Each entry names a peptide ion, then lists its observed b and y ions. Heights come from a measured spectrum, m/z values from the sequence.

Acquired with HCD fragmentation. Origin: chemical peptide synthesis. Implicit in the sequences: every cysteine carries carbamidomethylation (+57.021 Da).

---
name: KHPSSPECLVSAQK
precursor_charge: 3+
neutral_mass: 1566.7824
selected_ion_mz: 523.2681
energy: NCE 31
mzs: [532.309,433.241,147.113,462.206,645.393,537.278,805.424,266.161,763.373,923.404,346.208,275.171,403.215,711.346,1205.583,647.316,382.190,518.748,568.282,1036.488,934.466,516.263,1031.519,266.658,611.798,1135.556,1118.551,317.669,1293.626,634.331]
intensities: [100,66,56,29,26,25,25,23,21,18,18,18,14,14,12,10,9,7,7,6,6,6,5,5,3,3,2,2,2,1]
ann: ["y5","y4","y1","b8²⁺","y6","b5","y7","b2","b7","b8","y3","y2","y7²⁺","b13²⁺","y11","b12²⁺","b7²⁺","b9²⁺","b10²⁺","b9","y8","y9²⁺","y9","y5²⁺","b11²⁺","b10","y10","b6²⁺","b12","b6"]

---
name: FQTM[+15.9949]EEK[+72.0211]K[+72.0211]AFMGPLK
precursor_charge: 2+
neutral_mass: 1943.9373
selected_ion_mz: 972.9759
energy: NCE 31
mzs: [276.134,414.271,147.113,545.312,963.533,1163.649,692.380,763.417,1421.734,377.182,357.250,260.197,1292.692,582.328,524.217,1182.535,1669.818,1568.770,784.889,766.344,982.419,482.270,835.412,382.212]
intensities: [100,93,75,74,58,57,51,44,42,31,30,19,18,16,14,13,12,11,8,4,4,3,3,2]
ann: ["b2","y4","y1","y5","y8","y9","y6","y7","y11","b3","y3","y2","y10","y9²⁺","b4","b8","y13","y12","y12²⁺","b11²⁺","b7","y8²⁺","y13²⁺","y7²⁺"]

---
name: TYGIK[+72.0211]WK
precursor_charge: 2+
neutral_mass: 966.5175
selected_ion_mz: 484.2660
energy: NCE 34
mzs: [703.414,333.192,533.308,265.118,866.477,147.113,322.140,646.392,433.742]
intensities: [100,44,41,13,11,11,10,9,2]
ann: ["y5","y2","y3","b2","y6","y1","b3","y4","y6²⁺"]